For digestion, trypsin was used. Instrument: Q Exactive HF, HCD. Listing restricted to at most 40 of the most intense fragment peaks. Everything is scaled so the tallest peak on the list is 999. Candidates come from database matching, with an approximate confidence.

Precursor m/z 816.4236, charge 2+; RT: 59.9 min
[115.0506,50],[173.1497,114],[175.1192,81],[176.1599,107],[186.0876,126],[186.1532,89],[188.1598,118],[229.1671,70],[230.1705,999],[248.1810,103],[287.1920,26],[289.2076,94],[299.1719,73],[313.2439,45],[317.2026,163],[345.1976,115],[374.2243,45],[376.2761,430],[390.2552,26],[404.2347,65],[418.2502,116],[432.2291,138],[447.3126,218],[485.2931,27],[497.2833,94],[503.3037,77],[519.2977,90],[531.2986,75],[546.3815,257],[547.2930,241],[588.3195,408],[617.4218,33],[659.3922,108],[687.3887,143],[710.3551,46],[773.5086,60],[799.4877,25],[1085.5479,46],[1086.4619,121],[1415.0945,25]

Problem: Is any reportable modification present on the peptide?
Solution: Yes. Modification entry: a TMT 6/10/11-plex tag on the N-terminus, carbamidomethylation on C5 and a TMT 6/10/11-plex tag on K10.

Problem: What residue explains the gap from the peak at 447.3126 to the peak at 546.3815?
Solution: Measured gap 99.0689 versus residue mass 99.0684: a match to valine (V).

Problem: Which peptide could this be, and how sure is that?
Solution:
- [+229.1629]-STEYC[+57.0215]TDVAK[+229.1629] [99%]

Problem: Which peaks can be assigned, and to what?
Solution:
| m/z | ion |
|---|---|
| 230.1705 | whole tag |
| 289.2076 | a1 |
| 317.2026 | b1 |
| 376.2761 | y1 |
| 390.2552 | a2 |
| 418.2502 | b2 |
| 447.3126 | y2 |
| 519.2977 | a3 |
| 546.3815 | y3 |
| 547.2930 | b3 |
| 710.3551 | b4 |
| 1085.5479 | y7 |
| 1086.4619 | b7 |

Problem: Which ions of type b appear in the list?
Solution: b1, b2, b3, b4 and b7.